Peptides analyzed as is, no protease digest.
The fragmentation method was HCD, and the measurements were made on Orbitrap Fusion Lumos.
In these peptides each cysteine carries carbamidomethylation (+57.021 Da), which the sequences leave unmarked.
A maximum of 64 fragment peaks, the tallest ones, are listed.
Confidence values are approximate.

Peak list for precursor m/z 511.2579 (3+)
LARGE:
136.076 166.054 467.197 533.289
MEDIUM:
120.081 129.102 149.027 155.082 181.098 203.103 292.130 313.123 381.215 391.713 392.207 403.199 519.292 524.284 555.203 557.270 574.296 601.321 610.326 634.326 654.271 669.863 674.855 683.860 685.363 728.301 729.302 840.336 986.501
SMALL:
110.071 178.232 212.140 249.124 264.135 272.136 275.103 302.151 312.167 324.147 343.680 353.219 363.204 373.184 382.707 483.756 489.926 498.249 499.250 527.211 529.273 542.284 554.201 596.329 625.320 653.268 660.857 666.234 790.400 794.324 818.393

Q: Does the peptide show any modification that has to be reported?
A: Yes. To report: oxidation on M14.

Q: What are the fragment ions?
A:
mz,ion
166.054,y1
313.123,y2
467.197,y4
272.136,b2
373.184,b3
557.270,b5
685.363,b6
391.713,b7(2+)
483.756,b9(2+)
533.289,b10(2+)
610.326,b12(2+)
683.860,b13(2+)
249.124,y2-CH4SO
403.199,y4-CH4SO
382.707,b7-H2O(2+)
524.284,b10-H2O(2+)
601.321,b12-H2O(2+)
674.855,b13-H2O(2+)
529.273,a5
489.926,precursor-CH4SO(3+)
155.082,int(PG)
302.151,int(PGF)
381.215,int(PPSV)
120.081,immonium F

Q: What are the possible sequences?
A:
- RDTPSKPPSVPGFM(+15.99) - 0.99

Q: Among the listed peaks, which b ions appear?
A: b2, b3, b5, b6, b7, b9, b10, b12 and b13.

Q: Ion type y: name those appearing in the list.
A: y1, y2 and y4.